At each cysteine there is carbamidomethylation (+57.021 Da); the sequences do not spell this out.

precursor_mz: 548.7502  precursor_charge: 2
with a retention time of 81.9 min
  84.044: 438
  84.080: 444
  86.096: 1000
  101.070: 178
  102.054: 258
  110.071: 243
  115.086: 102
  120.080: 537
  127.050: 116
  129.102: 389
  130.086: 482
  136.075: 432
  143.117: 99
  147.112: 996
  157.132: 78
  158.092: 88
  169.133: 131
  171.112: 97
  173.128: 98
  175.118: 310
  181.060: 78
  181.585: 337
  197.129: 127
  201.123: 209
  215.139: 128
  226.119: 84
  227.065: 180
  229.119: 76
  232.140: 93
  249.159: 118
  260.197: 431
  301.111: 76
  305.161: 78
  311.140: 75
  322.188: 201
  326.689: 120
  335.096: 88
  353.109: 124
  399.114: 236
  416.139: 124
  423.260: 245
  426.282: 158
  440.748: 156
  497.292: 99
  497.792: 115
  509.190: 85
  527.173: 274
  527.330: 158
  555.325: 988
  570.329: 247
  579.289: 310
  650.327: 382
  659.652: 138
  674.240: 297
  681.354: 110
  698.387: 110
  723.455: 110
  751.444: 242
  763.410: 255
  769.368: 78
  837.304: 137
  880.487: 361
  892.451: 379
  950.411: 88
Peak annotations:
84.044,a1
84.080,imm K-17
86.096,imm L/I
101.070,imm Q
120.080,imm F
129.102,y1-18
130.086,y1-17
136.075,imm Y
147.112,y1
227.065,b2
260.197,y2
311.140,int FY
399.114,b4
416.139,int DGDQ
423.260,y3
527.173,b5
570.329,y4
674.240,b6
681.354,y5-17
698.387,y5
837.304,b7
Top hit: (-17.03)-QDGDQFYIK
Posterior probability: 0.99
Molecular formula: C50H69N11O17 | Precursor mass error: -1.3 ppm | Cleavages seen: 6 of 8 | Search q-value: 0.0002 | Protein match: Cellular retinoic acid-binding protein 1 (CRABP1, P29762) | Protein's organism: Homo sapiens | Observed mass: 1095.486 Da | Stretches of unproven order: Q1-D2, G3-D4
Likely interfering peptide: RVVAEPVELAQEFR (3+), giving y1 175.118, y2 322.188, b4 426.282, b5 555.325, y4 579.289, y5 650.327, b7 751.444, y6 763.410, b8 880.487, y7 892.451

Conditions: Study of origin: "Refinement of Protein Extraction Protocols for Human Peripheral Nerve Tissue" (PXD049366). Sample species: Homo sapiens. Conditions of this sample: material: sural nerve tissue, fresh frozen; extract: RIPA buffer then 8 M urea, Bullet Blender; dose: 4700 µg tissue. Protease: trypsin. How were the spectra acquired? On Orbitrap Eclipse, using HCD.